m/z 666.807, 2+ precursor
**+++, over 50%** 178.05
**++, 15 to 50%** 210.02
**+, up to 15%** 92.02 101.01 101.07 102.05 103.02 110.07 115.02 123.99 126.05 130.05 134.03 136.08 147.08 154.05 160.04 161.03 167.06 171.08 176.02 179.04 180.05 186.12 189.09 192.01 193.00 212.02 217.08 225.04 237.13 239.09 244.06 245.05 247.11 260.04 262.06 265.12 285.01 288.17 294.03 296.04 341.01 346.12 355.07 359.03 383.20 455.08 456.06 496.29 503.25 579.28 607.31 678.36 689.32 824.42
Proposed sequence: SEEYAEQLHVQ (confidence 80%)
Precursor neutral mass: 1331.599 Da
Peak labels: imm. Q (101.07); imm. E (102.05); imm. H (110.07); y1-NH3 (130.05); imm. Y (136.08); y1 (147.08); a2 (189.09); b2 (217.08); b3 (346.12); y3 (383.20); y4 (496.29); y5-NH3 (607.31); y7 (824.42)

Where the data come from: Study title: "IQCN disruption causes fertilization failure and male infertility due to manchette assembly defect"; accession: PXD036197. The sample is from Mus musculus. Recorded for this sample: strain: C57BL/6J; material: testis; time: 8 weeks of age; extract: calmodulin immunoprecipitation eluate. The proteins were cleaved with trypsin. The mass spectrometer used for acquisition was Q Exactive HF. These are deconvoluted peaks, so an ion of higher charge, the precursor included, can appear at its 1+ m/z.